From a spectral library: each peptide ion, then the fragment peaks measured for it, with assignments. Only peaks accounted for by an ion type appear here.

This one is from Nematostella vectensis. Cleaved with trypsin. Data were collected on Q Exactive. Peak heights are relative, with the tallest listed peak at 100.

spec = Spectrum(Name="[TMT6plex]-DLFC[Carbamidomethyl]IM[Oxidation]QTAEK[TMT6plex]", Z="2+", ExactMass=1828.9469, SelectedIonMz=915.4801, mz=np.array([120.081, 230.169, 345.196, 376.275, 430.285, 458.280, 505.317, 576.354, 605.348, 677.401, 737.382, 765.378, 787.451, 788.430, 805.459, 850.467, 878.461, 888.495, 952.493, 961.497, 1001.579, 1089.558, 1153.551, 1161.609, 1190.604, 1225.606, 1261.648, 1308.678, 1372.671, 1390.686, 1421.765]), intensity=np.array([4, 100, 67, 58, 20, 48, 25, 28, 44, 29, 18, 53, 10, 12, 17, 43, 30, 52, 8, 18, 16, 13, 4, 23, 10, 5, 5, 19, 4, 10, 12]), label=["Imm-F", "cleaved tag", "b1", "y1", "a2", "b2", "y2", "y3", "b3", "y4", "a4", "b4", "y5-H2O", "y5-NH3", "y5", "a5", "b5", "y6-CH4SO", "y6", "b6-CH4SO", "y7-CH4SO", "b7-CH4SO", "b7", "y8-CH4SO", "b8-CH4SO", "y8", "b9-CH4SO", "y9-CH4SO", "y9", "b10-CH4SO", "y10-CH4SO"])
Certainty: almost certain, 99%

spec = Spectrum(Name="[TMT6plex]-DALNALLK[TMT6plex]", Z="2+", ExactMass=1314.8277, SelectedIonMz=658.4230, mz=np.array([230.170, 299.171, 345.196, 376.275, 388.239, 416.233, 489.359, 501.322, 529.317, 602.442, 615.364, 643.359, 673.478, 686.402, 714.396, 770.493, 787.522, 827.480, 900.606, 940.563, 971.641]), intensity=np.array([100, 5, 41, 66, 16, 36, 34, 10, 28, 23, 5, 36, 19, 9, 43, 5, 24, 46, 12, 23, 18]), label=["cleaved tag", "int ALN", "b1", "y1", "a2", "b2", "y2", "a3", "b3", "y3", "a4", "b4", "y4", "a5", "b5", "y5-NH3", "y5", "b6", "y6", "b7", "y7"])
Certainty: almost certain, 99%